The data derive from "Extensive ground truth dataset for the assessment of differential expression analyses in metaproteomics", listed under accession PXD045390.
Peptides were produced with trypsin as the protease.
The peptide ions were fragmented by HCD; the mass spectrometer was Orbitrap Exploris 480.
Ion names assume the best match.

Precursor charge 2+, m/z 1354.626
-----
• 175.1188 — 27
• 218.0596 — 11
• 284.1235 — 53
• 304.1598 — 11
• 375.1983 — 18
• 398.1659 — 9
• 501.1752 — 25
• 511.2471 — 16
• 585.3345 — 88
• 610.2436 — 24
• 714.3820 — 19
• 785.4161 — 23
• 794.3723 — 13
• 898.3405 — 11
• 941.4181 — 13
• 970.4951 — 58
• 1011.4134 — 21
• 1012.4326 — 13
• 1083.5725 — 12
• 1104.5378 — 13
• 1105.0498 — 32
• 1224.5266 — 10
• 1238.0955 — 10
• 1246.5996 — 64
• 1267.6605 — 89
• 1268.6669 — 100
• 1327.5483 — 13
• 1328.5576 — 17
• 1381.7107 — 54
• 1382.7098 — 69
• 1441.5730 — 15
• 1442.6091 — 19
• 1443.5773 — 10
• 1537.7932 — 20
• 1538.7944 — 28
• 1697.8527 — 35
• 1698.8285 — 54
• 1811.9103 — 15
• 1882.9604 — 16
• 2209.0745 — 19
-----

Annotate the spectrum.
y1 (175.1188) | b2 (218.0596) | PGE internal (284.1235) | y2 (304.1598) | y3 (375.1983) | GEPN internal (398.1659) | b5 (501.1752) | PNDAI internal (511.2471) | y5 (585.3345) | PGEPND internal (610.2436) | y6 (714.3820) | y7 (785.4161) | b9 (898.3405) | y9 (970.4951) | b10 (1011.4134) | y10 (1083.5725) | y21^2 (1104.5378) | y12 (1267.6605) | y12 isotope (1268.6669) | b13 (1327.5483) | b13 isotope (1328.5576) | y13 (1381.7107) | y13 isotope (1382.7098) | b14 (1441.5730) | y15 (1537.7932) | y15 isotope (1538.7944)

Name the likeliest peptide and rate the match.
1. GC(+57.02)PGEPNDAIC(+57.02)GVNPSLGQAEPLAER (0.99)